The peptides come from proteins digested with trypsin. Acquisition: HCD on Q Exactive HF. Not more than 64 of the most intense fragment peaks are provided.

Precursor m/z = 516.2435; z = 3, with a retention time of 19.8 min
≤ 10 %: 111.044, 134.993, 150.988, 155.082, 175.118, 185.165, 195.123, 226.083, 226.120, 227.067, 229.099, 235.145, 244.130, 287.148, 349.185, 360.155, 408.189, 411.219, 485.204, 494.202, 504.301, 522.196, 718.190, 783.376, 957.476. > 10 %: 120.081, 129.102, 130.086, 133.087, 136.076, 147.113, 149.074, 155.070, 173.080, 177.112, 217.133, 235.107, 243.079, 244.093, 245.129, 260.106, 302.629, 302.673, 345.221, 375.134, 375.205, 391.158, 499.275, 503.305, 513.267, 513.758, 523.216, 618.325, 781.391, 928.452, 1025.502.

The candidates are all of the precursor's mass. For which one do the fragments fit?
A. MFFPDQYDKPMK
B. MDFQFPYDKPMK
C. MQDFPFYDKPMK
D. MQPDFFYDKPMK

C fits best. Matched ions (b and y): 5 for A, 8 for B, 11 for C and 7 for D.

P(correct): 0.99
What each peak is: y1 (147.113) | y3 (375.205) | y4 (503.305) | y5 (618.325) | y6 (781.391) | y7 (928.452) | y8 (1025.502) | y8²⁺ (513.267) | b2 (260.106) | b3 (375.134) | b4 (522.196) | y1-H2O (129.102) | y1-NH3 (130.086) | b2-NH3 (243.079) | int FP-CO (217.133) | int PM (229.099) | int QD (244.093) | int DK (244.130) | int FP (245.129) | int DFP (360.155) | int QDF (391.158) | int PFY (408.189) | int PFYD (523.216) | immonium F (120.081) | immonium Y (136.076)